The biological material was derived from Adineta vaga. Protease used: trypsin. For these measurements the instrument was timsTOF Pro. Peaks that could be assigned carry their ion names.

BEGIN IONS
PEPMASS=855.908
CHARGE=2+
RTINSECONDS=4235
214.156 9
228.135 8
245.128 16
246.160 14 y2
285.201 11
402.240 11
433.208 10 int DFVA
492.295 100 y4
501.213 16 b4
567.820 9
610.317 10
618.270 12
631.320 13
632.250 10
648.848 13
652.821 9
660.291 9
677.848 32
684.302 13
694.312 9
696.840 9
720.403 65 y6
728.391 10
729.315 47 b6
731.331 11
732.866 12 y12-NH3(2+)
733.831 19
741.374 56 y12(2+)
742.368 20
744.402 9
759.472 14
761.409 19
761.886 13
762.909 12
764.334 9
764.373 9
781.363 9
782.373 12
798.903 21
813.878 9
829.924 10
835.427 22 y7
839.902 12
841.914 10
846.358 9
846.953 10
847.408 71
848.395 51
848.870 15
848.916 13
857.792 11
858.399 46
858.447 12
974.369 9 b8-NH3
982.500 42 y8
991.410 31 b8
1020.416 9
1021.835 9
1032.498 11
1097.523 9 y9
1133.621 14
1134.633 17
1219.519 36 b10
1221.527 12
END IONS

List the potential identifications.
NDRDLDFDIDFVAR
Est. probability: 99%

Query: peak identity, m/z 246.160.
The ion observed at m/z 246.160 is y2. It represents the last 2 residues (AR), charge 1+.

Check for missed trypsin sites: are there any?
1 left uncut: after R3.

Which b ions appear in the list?
b4, b6, b8 and b10.

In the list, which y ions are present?
y2, y4, y6, y7, y8, y9 and y12.